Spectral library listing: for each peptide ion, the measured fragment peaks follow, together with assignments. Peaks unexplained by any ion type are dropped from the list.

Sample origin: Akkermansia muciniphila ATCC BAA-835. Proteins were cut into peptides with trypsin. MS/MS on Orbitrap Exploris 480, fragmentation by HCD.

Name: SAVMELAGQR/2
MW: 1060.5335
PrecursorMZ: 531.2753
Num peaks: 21
101.071 3 immonium Q
104.053 6 immonium M
131.081 16 a2
143.118 6 int(AV-CO)
159.076 27 b2
171.113 3 int(AV)
175.119 15 y1
203.121 13 int(VM-CO)
231.116 6 int(VM)
233.096 3 int(ME-CO)
258.143 26 b3
261.090 11 int(ME)
286.153 3 y2-NH3
303.176 6 y2
360.202 18 y3
431.237 31 y4
544.320 45 y5
655.355 6 y6-H2O
673.363 67 y6
804.404 100 y7
903.473 22 y8
Assignment confidence: very strong, 99%

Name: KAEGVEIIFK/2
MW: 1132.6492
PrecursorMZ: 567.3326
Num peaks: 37
101.107 8 a1
120.081 27 immonium F
129.102 100 y1-H2O
130.086 15 y1-NH3
147.113 31 y1
182.129 3 b2-H2O
183.113 6 b2-NH3
200.139 9 b2
276.170 6 y2-H2O
286.141 4 int(EGV)
294.181 52 y2
311.172 5 b3-H2O
329.182 9 b3
357.176 3 int(AEGV)
399.225 8 int(GVEI)
407.265 16 y3
415.182 5 int(EGVE)
485.269 8 b5
520.349 10 y4
558.819 24 prec-NH3++
596.310 2 b6-H2O
597.289 6 b6-NH3
614.315 17 b6
649.392 9 y5
699.403 7 a7
709.395 4 b7-H2O
710.372 7 b7-NH3
727.398 39 b7
748.463 3 y6
805.481 22 y7
822.471 3 b8-H2O
823.460 3 b8-NH3
840.482 32 b8
916.513 5 y8-H2O
934.526 38 y8
987.553 9 b9
1005.561 53 y9
Assignment confidence: very strong, 99%